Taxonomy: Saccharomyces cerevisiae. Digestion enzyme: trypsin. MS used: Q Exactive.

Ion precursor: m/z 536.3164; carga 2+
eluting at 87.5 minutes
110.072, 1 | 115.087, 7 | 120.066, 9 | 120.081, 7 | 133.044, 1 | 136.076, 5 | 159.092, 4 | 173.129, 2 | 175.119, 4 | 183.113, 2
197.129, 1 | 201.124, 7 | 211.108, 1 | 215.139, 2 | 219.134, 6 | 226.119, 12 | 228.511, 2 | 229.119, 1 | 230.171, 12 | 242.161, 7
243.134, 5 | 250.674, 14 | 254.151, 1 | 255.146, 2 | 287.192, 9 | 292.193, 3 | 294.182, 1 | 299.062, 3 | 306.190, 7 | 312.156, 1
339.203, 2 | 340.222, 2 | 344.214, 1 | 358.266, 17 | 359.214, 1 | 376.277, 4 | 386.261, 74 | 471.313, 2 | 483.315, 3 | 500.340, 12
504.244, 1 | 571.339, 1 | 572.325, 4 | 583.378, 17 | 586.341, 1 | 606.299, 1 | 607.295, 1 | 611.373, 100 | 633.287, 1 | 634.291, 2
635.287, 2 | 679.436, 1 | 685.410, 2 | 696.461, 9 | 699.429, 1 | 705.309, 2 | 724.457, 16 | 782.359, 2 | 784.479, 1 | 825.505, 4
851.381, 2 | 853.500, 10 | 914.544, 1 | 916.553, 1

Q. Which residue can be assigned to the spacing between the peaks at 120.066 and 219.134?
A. The separation is 99.068, consistent with valine (V) at residue mass 99.068.

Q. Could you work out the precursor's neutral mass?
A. Mass (neutral) 1070.618 Da, computed as (m/z − 1.00728) × 2.

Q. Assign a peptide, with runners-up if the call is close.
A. [+229.1629]-GVPQIEVT (prob. 0.99)

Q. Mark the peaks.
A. y1 120.066, internal VP 197.129, y2-H2O 201.124, internal EV-H2O 211.108, internal IE-CO 215.139, y2 219.134, internal PQ 226.119, internal EV 229.119, tag ion 230.171, internal IE 243.134, b1 287.192, internal PQI 339.203, a2 358.266, b2 386.261, b3 483.315, a4 583.378, b4 611.373, a5 696.461, b5 724.457, a6 825.505, b6 853.500

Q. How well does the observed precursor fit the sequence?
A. The deviation from the calculated m/z of 536.3160 is +0.7 ppm.

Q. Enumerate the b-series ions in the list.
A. b1, b2, b3, b4, b5 and b6.

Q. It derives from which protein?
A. Endoplasmic reticulum chaperone BiP (KAR2, P16474), residues 513 to 520 (not unique: other genes encoding it, 4).

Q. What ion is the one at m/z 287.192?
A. You are looking at b1 at m/z 287.192, which corresponds to the first residue (G), charge 1+.